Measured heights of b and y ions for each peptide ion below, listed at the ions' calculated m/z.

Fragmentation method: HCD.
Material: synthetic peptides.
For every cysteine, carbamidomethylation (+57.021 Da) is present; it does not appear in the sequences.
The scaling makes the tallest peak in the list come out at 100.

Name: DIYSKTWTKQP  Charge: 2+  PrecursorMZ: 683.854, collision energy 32
    116.071	100.0% [y_1]
    229.118	100.0% [b_2]
    244.129	19.3% [y_2]
    372.224	13.6% [y_3]
    392.182	42.0% [b_3]
    444.751	2.3% [y_7(2+)]
    473.272	6.8% [y_4]
    479.214	20.5% [b_4]
    488.267	8.0% [y_8(2+)]
    562.293	5.7% [b_9(2+)]
    569.798	14.8% [y_9(2+)]
    607.309	12.5% [b_5]
    626.322	89.8% [b_10(2+)]
    659.351	3.4% [y_5]
    708.356	28.4% [b_6]
    760.399	6.8% [y_6]
    888.494	6.8% [y_7]
    894.436	10.2% [b_7]
    975.526	10.2% [y_8]
    995.483	14.8% [b_8]
    1123.578	27.3% [b_9]
    1138.589	10.2% [y_9]
    1251.637	6.8% [b_10]

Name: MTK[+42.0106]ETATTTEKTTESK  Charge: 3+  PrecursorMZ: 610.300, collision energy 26
    147.113	2.0% [y_1]
    233.095	22.0% [b_2]
    234.145	24.0% [y_2]
    403.201	8.0% [b_3]
    462.238	2.0% [y_8(2+)]
    512.761	2.0% [y_9(2+)]
    563.285	6.0% [y_10(2+)]
    565.283	7.0% [y_5]
    598.804	8.0% [y_11(2+)]
    649.328	28.0% [y_12(2+)]
    693.378	6.0% [y_6]
    713.849	56.0% [y_13(2+)]
    798.902	100.0% [y_14(2+)]
    822.420	7.0% [y_7]
    849.426	61.0% [y_15(2+)]
    923.468	2.0% [y_8]
    1024.516	6.0% [y_9]
    1125.563	2.0% [y_10]
    1196.600	3.0% [y_11]
    1297.648	3.0% [y_12]

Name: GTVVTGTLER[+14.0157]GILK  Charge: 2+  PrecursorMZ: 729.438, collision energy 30
    147.113	17.0% [y_1]
    159.076	4.0% [b_2]
    258.145	30.0% [b_3]
    260.197	21.0% [y_2]
    357.213	15.0% [b_4]
    430.302	2.0% [y_4]
    458.261	9.0% [b_5]
    500.811	5.0% [y_9(2+)]
    543.301	4.0% [b_11(2+)]
    551.335	23.0% [y_10(2+)]
    599.843	4.0% [b_12(2+)]
    600.419	10.0% [y_5]
    600.869	46.0% [y_11(2+)]
    650.403	20.0% [y_12(2+)]
    700.927	1.0% [y_13(2+)]
    842.546	11.0% [y_7]
    943.594	16.0% [y_8]
    1000.615	66.0% [y_9]
    1028.573	2.0% [b_10]
    1085.595	6.0% [b_11]
    1101.663	100.0% [y_10]
    1198.679	21.0% [b_12]
    1200.731	32.0% [y_11]
    1299.799	2.0% [y_12]
    1311.763	15.0% [b_13]

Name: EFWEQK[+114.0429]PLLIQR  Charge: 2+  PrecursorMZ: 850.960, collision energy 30
    175.119	7.0% [y_1]
    277.118	7.0% [b_2]
    303.178	15.0% [y_2]
    416.262	15.0% [y_3]
    463.198	6.0% [b_3]
    491.314	2.0% [y_7(2+)]
    529.346	10.0% [y_4]
    555.343	3.0% [y_8(2+)]
    592.240	6.0% [b_4]
    619.864	2.0% [y_9(2+)]
    642.430	3.0% [y_5]
    712.904	11.0% [y_10(2+)]
    720.299	4.0% [b_5]
    739.482	100.0% [y_6]
    786.438	2.0% [y_11(2+)]
    962.437	7.0% [b_6]
    981.620	25.0% [y_7]
    1109.679	22.0% [y_8]
    1238.722	18.0% [y_9]
    1285.658	1.0% [b_9]
    1424.801	4.0% [y_10]

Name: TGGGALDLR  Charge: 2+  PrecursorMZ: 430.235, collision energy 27
    159.076	68.0% [b_2]
    175.119	7.0% [y_1]
    216.098	15.0% [b_3]
    258.661	2.0% [y_4(2+)]
    273.119	8.0% [b_4]
    288.203	91.0% [y_2]
    294.179	4.0% [y_5(2+)]
    322.690	3.0% [y_6(2+)]
    344.156	10.0% [b_5]
    351.201	3.0% [y_7(2+)]
    379.711	3.0% [y_8(2+)]
    403.230	30.0% [y_3]
    457.241	2.0% [b_6]
    516.314	43.0% [y_4]
    572.267	1.0% [b_7]
    587.351	20.0% [y_5]
    644.373	34.0% [y_6]
    701.394	100.0% [y_7]
    758.416	66.0% [y_8]

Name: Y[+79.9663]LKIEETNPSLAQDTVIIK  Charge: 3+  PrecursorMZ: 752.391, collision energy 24
    147.113	18.0% [y_1]
    260.197	11.0% [y_2]
    357.121	3.0% [b_2]
    373.281	3.0% [y_3]
    408.745	2.0% [y_7(2+)]
    444.263	4.0% [y_8(2+)]
    536.242	8.0% [b_8(2+)]
    584.768	3.0% [b_9(2+)]
    592.848	100.0% [y_11(2+)]
    628.284	10.0% [b_10(2+)]
    649.869	4.0% [y_12(2+)]
    684.826	4.0% [b_11(2+)]
    688.424	17.0% [y_6]
    720.345	20.0% [b_12(2+)]
    727.343	11.0% [b_5]
    816.483	43.0% [y_7]
    856.385	15.0% [b_6]
    887.520	83.0% [y_8]
    957.433	13.0% [b_7]
    998.487	9.0% [b_17(2+)]
    1000.604	35.0% [y_9]
    1071.476	59.0% [b_8]
    1087.636	12.0% [y_10]
    1184.688	19.0% [y_11]
    1255.561	4.0% [b_10]